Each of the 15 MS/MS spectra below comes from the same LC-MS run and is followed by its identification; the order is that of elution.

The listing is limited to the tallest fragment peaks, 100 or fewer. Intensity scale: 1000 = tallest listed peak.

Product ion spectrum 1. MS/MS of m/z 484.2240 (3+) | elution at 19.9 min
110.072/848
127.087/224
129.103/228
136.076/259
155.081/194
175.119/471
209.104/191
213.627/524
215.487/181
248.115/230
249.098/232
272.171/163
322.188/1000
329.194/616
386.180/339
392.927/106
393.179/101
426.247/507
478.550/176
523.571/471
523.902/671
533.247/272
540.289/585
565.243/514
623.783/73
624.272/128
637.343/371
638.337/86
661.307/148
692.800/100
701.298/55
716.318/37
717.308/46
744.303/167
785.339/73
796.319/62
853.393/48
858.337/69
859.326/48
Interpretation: NRDHGYDRDFR
P(correct): 90%
Protein: YLP motif-containing protein 1 (Ylpm1, D3YWX2)
Neutral mass: 1449.650 Da
Peak labels: Imm-H at 110.072; Imm-Y at 136.076; y1 at 175.119; y2 at 322.188; b3 at 386.180; precursor-NH3³⁺ at 478.550; y8²⁺ at 533.247; b9²⁺ at 565.243; y6-H2O at 853.393

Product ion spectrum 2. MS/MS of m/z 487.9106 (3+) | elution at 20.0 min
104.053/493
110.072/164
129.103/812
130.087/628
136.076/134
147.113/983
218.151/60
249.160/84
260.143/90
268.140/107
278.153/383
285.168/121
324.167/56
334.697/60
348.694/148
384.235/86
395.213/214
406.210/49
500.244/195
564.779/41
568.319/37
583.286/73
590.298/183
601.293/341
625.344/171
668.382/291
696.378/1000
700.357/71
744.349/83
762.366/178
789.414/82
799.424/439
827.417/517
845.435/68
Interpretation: RLDDTVENDKEK
P(correct): 90%
Protein: RNA-binding region-containing protein 3 (Rnpc3, Q3UZ01)
Neutral mass: 1460.710 Da
Peak labels: y1-H2O at 129.103; y1-NH3 at 130.087; y1 at 147.113; y4²⁺ at 260.143; b4 at 500.244; b5-H2O at 583.286; b5 at 601.293; b6 at 700.357; y6-H2O at 744.349; y6 at 762.366

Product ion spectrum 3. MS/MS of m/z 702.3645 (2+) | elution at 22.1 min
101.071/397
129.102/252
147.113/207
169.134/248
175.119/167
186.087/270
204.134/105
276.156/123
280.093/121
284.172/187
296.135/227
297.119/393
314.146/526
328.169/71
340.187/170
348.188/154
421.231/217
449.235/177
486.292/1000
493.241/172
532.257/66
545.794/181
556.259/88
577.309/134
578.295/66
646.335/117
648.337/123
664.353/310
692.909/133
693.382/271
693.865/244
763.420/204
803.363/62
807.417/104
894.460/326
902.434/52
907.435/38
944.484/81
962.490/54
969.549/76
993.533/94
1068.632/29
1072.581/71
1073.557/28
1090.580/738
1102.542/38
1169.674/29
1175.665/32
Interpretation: QGQPVMVSGVHHK
P(correct): 99%
Protein: Lysine-specific demethylase 3A (Kdm3a, Q6PCM1)
Neutral mass: 1402.714 Da
Peak labels: a1 at 101.071; y1-H2O at 129.102; y1 at 147.113; b2 at 186.087; y2 at 284.172; b3-H2O at 296.135; b3-NH3 at 297.119; b3 at 314.146; internal PVM at 328.169; y3 at 421.231; b5-NH3 at 493.241; y10²⁺ at 545.794; y6-H2O at 646.335; y6 at 664.353; y7 at 763.420; y8 at 894.460; y9 at 993.533; y10-H2O at 1072.581; y10-NH3 at 1073.557; y10 at 1090.580; b11-H2O at 1102.542

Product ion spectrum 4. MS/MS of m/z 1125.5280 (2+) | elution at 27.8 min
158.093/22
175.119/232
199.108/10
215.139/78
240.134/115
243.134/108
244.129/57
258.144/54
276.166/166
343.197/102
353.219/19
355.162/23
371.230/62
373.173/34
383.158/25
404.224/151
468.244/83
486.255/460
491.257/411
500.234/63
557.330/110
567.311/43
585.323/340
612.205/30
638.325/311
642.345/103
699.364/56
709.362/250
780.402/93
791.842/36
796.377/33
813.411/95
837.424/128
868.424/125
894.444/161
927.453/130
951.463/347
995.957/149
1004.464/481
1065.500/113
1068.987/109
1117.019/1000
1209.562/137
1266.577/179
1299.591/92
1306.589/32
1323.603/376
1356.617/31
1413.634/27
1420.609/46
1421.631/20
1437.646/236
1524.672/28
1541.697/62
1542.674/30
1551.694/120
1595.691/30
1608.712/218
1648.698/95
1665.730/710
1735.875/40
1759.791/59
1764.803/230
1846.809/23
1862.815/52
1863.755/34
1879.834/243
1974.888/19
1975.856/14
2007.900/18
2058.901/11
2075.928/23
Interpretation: IEKDVGGNNGGSGNGGGAAFSQTR
P(correct): 99%
Protein: Transcription factor Sp1 (Sp1, O89090)
Neutral mass: 2249.041 Da
Peak labels: y1-NH3 at 158.093; y1 at 175.119; a2 at 215.139; internal EK-H2O at 240.134; b2 at 243.134; internal KD at 244.129; internal EK at 258.144; y2 at 276.166; internal KDV at 343.197; b3-H2O at 353.219; internal EKD-H2O at 355.162; b3 at 371.230; internal EKD at 373.173; y3 at 404.224; b4-H2O at 468.244; b4 at 486.255; y4 at 491.257; a5 at 557.330; b5-H2O at 567.311; b5 at 585.323; y5 at 638.325; b6 at 642.345; b7 at 699.364; y6 at 709.362; y7 at 780.402; b8-NH3 at 796.377; b8 at 813.411; y8 at 837.424; y9 at 894.444; b9 at 927.453; y10 at 951.463; y22-NH3²⁺ at 995.957; y22²⁺ at 1004.464; y11 at 1065.500; y23²⁺ at 1068.987; precursor-NH3²⁺ at 1117.019; y13 at 1209.562; y14 at 1266.577; b14 at 1299.591; y15-NH3 at 1306.589; y15 at 1323.603; b15 at 1356.617; b16 at 1413.634; y16-NH3 at 1420.609; y16 at 1437.646; b18-NH3 at 1524.672; b18 at 1541.697; y17 at 1551.694; b19-NH3 at 1595.691; y18 at 1608.712; y19-NH3 at 1648.698; y19 at 1665.730; b20 at 1759.791; y20 at 1764.803; y21-NH3 at 1862.815; y21 at 1879.834; b22 at 1974.888; y22 at 2007.900; b23-NH3 at 2058.901; b23 at 2075.928

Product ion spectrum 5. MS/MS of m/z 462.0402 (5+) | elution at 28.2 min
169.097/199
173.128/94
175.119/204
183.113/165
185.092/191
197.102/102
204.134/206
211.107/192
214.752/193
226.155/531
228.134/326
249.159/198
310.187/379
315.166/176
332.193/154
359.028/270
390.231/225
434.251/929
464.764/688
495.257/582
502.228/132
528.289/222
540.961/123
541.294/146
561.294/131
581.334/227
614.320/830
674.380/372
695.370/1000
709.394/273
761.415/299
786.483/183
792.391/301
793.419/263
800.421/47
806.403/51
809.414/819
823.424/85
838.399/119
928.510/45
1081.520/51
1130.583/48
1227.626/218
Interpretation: SPDGNKSPAPKPSDLRPGDVSGK
P(correct): 90%
Protein: Caldesmon 1 (Cald1, E9QA15)
Neutral mass: 2305.165 Da
Peak labels: b2 at 185.092; y2 at 204.134; y4 at 390.231; y9²⁺ at 464.764; y16³⁺ at 540.961; y16³⁺ isotope at 541.294; y12²⁺ at 614.320; y9 at 928.510; y11 at 1130.583; y12 at 1227.626
Probable second peptide in the scan: INSIYNAK/2 at m/z 461.75, with b2 at 228.134; b3 at 315.166; y3 at 332.193; y4 at 495.257; y6 at 695.370; y7 at 809.414

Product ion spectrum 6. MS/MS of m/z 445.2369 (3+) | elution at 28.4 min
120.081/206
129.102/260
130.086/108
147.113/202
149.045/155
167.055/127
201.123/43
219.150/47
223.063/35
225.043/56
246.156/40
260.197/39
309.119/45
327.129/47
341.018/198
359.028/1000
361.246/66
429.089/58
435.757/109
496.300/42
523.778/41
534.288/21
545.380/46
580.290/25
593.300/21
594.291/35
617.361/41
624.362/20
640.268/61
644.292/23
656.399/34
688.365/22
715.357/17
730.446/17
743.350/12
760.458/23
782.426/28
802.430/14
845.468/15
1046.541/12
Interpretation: SSLSNDINEKVK
P(correct): 90%
Protein: Uveal autoantigen with coiled-coil domains and ankyrin repeats (Uaca, Q8CGB3)
Neutral mass: 1332.689 Da
Peak labels: y1-H2O at 129.102; y1-NH3 at 130.086; y1 at 147.113; y9²⁺ at 523.778; b11²⁺ at 594.291; y5 at 617.361; y6 at 730.446; y7 at 845.468; y9 at 1046.541

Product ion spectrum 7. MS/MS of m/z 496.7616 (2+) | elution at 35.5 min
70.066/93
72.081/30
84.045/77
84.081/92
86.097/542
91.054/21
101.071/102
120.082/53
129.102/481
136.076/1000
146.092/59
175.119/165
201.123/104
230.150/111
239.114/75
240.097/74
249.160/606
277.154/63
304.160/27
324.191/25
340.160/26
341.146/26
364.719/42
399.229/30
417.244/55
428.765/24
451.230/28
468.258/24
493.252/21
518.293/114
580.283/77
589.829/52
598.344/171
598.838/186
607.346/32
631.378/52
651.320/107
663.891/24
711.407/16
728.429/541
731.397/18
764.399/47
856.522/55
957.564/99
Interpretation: EVIASGNFR
P(correct): 99%
Protein: F-box only protein 5 (Fbxo5, Q7TSG3)
Neutral mass: 991.509 Da
Peak labels: Imm-V at 72.081; Imm-E-H2O at 84.045; Imm-L/I at 86.097; Imm-F at 120.082; y1 at 175.119; a2 at 201.123; b3-H2O at 324.191; y4 at 493.252; y5 at 580.283; y6 at 651.320; y7 at 764.399
Probable second peptide in the scan: YIQQTKPLTLER/3 at m/z 497.28, with b2 at 277.154; y2 at 304.160; y3 at 417.244; y4 at 518.293; y5 at 631.378; y6 at 728.429; y7 at 856.522

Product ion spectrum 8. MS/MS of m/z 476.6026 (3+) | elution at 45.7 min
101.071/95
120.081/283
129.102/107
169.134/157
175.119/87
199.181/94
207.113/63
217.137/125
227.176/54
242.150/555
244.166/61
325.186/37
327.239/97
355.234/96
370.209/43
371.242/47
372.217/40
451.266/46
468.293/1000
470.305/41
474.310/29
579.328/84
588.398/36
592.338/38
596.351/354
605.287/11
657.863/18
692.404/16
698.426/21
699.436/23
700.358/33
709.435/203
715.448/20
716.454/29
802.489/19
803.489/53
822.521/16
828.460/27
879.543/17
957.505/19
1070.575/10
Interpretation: LMLLEKDVNPGAK
P(correct): 90%
Protein: Serine/arginine repetitive matrix protein 2 (Srrm2, Q8BTI8)
Neutral mass: 1426.786 Da
Peak labels: y1-H2O at 129.102; a2 at 217.137; y4 at 372.217; y11²⁺ at 592.338; y12²⁺ at 657.863; y7 at 700.358; y8 at 828.460; y9 at 957.505; y10 at 1070.575
Probable second peptide in the scan: AGLLQPPVR/2 at m/z 475.79, with y1 at 175.119; b3 at 242.150; b4 at 355.234; y3 at 371.242; y4 at 468.293; y5 at 596.351; y6 at 709.435; y7 at 822.521; y8 at 879.543

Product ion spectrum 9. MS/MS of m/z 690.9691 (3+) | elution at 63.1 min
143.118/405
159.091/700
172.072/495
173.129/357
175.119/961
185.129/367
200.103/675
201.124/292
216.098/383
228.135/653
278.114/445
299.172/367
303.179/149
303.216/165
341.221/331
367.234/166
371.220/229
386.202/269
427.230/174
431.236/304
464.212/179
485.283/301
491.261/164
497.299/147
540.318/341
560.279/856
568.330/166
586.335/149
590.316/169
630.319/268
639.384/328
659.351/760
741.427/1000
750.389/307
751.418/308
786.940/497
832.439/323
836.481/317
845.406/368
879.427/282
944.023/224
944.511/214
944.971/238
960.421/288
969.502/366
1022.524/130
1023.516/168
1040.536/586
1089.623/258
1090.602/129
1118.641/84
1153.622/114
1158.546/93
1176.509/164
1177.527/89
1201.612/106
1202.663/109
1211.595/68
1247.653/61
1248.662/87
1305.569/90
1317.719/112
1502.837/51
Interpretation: ASMSEFLESEDGEVEQQR
P(correct): 99%
Protein: Polycomb protein Suz12 (Suz12, Q80U70)
Neutral mass: 2069.885 Da
Peak labels: y1 at 175.119; y2 at 303.179; y3 at 431.236; y4 at 560.279; y5 at 659.351; y7 at 845.406; y8 at 960.421; y10 at 1176.509; y11 at 1305.569

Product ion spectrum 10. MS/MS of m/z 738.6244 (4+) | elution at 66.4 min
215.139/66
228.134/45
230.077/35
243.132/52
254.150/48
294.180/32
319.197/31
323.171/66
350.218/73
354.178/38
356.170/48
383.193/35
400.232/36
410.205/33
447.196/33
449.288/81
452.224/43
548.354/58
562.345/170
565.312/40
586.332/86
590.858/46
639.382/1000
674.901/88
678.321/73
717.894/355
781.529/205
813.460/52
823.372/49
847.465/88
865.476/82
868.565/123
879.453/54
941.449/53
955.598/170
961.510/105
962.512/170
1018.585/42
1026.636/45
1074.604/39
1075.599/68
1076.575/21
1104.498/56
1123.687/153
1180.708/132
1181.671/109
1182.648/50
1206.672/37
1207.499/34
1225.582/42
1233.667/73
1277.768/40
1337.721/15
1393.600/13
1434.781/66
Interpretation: VIHVVTSEMDNYEPGVYTEKVLEATK
P(correct): 90%
Protein: Catenin alpha-1 (Ctnna1, P26231)
Neutral mass: 2950.468 Da
Peak labels: y3 at 319.197; b3 at 350.218; b4 at 449.288; b5 at 548.354; y13²⁺ at 717.894; b8-H2O at 847.465; b8 at 865.476; y9 at 1018.585; b11 at 1225.582; y12 at 1337.721; y13 at 1434.781
Probable second peptide in the scan: AGAPGPASSPALLVLR/2 at m/z 738.93, with b5 at 354.178; y7 at 781.529; y8 at 868.565; y9 at 955.598; y10 at 1026.636; y11 at 1123.687; y12 at 1180.708

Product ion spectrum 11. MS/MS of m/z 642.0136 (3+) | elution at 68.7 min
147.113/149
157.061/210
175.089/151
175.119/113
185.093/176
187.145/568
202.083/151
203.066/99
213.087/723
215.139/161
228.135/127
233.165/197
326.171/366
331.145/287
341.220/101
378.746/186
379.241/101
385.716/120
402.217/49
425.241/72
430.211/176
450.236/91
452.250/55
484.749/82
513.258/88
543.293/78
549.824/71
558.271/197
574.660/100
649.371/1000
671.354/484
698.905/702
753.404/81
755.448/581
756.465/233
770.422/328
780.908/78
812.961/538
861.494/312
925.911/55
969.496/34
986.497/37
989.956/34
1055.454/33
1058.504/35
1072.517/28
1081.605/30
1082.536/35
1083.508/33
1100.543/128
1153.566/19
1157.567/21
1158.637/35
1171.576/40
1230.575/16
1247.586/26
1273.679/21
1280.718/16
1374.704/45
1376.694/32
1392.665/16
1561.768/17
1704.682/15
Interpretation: SDPDLVAQNIDVVLNRR
P(correct): 99%
Protein: Nuclear RNA export factor 1 (Nxf1, Q99JX7)
Neutral mass: 1923.019 Da
Peak labels: y1 at 175.119; b2 at 203.066; internal PDL at 326.171; y6²⁺ at 378.746; internal PDLV at 425.241; y9²⁺ at 549.824; y15³⁺ at 574.660; y11²⁺ at 649.371; y12²⁺ at 698.905; y13²⁺ at 755.448; y14²⁺ at 812.961; y15²⁺ at 861.494; y9-NH3 at 1081.605; y11-NH3 at 1280.718

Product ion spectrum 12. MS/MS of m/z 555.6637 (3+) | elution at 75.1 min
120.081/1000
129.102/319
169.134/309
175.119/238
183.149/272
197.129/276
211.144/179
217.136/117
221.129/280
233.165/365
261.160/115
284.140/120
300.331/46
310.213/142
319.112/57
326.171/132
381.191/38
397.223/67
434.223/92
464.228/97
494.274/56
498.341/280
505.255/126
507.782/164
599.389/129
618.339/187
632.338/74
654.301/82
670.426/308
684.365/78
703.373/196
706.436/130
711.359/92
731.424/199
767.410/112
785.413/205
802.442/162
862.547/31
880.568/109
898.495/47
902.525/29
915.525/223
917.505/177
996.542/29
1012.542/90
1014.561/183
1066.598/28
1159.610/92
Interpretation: KMPLDLSPLATPIIR
P(correct): 90%
Neutral mass: 1663.969 Da
Peak labels: y1 at 175.119; y4 at 498.341; y5 at 599.389; y6 at 670.426; b7-H2O at 767.410; y8-H2O at 862.547; y8 at 880.568; b10 at 1066.598
Probable second peptide in the scan: FLTFFNLTHISAEK/3 at m/z 556.63, with b2 at 261.160; y4 at 434.223; y6 at 684.365; y7 at 785.413; y8 at 898.495; y9 at 1012.542; y10 at 1159.610

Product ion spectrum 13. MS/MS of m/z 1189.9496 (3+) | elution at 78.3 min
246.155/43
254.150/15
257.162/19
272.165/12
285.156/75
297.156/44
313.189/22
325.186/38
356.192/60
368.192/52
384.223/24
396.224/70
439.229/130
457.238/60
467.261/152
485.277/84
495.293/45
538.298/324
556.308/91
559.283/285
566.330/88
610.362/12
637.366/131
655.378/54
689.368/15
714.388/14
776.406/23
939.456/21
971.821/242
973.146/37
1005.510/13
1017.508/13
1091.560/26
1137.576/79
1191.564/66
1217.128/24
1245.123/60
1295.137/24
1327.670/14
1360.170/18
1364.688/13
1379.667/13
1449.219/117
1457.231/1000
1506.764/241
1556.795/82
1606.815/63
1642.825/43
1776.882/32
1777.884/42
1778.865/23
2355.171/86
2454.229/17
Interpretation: AAAAATVVPPMVGGPPFVGPVGFGPADRGHLDSPEAR
P(correct): 90%
Protein: RNA-binding protein 42 (Rbm42, Q91V81)
Neutral mass: 3566.827 Da
Peak labels: y2 at 246.155; internal VGP at 254.150; a4 at 257.162; b4 at 285.156; b5 at 356.192; b6-H2O at 439.229; b6 at 457.238; b7-H2O at 538.298; b7 at 556.308; y5 at 559.283; b8-H2O at 637.366; b8 at 655.378; y18²⁺ at 939.456; y20²⁺ at 1017.508; y10 at 1137.576; y25²⁺ at 1245.123; y27²⁺ at 1360.170; y29²⁺ at 1457.231; y30²⁺ at 1506.764; y32²⁺ at 1606.815

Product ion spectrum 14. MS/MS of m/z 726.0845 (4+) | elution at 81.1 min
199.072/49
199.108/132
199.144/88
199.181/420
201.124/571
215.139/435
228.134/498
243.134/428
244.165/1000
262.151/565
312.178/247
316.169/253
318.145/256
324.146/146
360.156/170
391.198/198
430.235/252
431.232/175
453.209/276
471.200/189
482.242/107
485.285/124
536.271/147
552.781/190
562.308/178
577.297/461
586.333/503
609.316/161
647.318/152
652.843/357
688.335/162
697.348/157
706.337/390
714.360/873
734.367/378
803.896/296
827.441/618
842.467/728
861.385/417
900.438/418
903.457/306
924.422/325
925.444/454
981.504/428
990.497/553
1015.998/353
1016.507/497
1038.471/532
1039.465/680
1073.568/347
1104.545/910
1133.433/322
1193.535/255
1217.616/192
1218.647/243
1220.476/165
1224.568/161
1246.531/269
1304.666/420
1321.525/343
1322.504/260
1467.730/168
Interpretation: TSFAWHTEDMDLYSINYLHFGEPK
P(correct): 90%
Protein: Lysine-specific demethylase 4A (Kdm4a, Q8BW72)
Neutral mass: 2900.309 Da
Peak labels: y2 at 244.165; b3-H2O at 318.145; internal INY at 391.198; y4 at 430.235; internal HFGE at 471.200; y9²⁺ at 552.781; y5 at 577.297; y10²⁺ at 609.316; y11²⁺ at 652.843; y6 at 714.360; y12²⁺ at 734.367; y7 at 827.441; y8 at 990.497; y9 at 1104.545; y10 at 1217.616; y11 at 1304.666; b11 at 1321.525; y12 at 1467.730

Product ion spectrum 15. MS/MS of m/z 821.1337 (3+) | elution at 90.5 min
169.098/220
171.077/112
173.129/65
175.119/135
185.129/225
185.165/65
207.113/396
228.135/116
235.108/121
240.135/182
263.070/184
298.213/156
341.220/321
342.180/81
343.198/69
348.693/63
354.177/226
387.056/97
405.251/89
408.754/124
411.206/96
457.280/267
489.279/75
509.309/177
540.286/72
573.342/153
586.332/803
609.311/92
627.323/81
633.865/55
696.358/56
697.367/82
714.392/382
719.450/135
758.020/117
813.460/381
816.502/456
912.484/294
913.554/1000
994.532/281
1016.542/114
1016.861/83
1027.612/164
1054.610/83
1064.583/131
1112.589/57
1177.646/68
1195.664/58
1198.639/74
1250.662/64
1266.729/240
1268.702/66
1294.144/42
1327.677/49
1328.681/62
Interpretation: LALASPTPMLSLPAANPPPLPAPPK
P(correct): 90%
Protein: Zinc finger homeobox protein 2 (Zfhx2, Q2MHN3)
Neutral mass: 2460.379 Da
Peak labels: b2 at 185.129; internal PAA at 240.135; b3 at 298.213; y3 at 341.220; internal ALAS at 343.198; internal PAAN at 354.177; internal PPPL at 405.251; y8²⁺ at 408.754; y9²⁺ at 457.280; y5 at 509.309; internal PTPML at 540.286; internal PPPLPA at 573.342; internal PTPMLS at 627.323; y13²⁺ at 633.865; y7 at 719.450; y8 at 816.502; y9 at 913.554; b11-H2O at 1064.583; y13 at 1266.729

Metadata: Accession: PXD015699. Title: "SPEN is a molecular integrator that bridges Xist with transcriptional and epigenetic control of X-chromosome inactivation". Taxon: Mus musculus. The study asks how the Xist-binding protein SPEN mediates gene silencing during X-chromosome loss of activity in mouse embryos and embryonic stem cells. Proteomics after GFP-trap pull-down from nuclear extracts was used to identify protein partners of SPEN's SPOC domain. Recorded for this sample: material: nuclear extract; extract: GFP-trap immunoprecipitate. Protein digestion was performed with trypsin. Fragmentation was carried out by HCD, with Q Exactive HF-X as the instrument.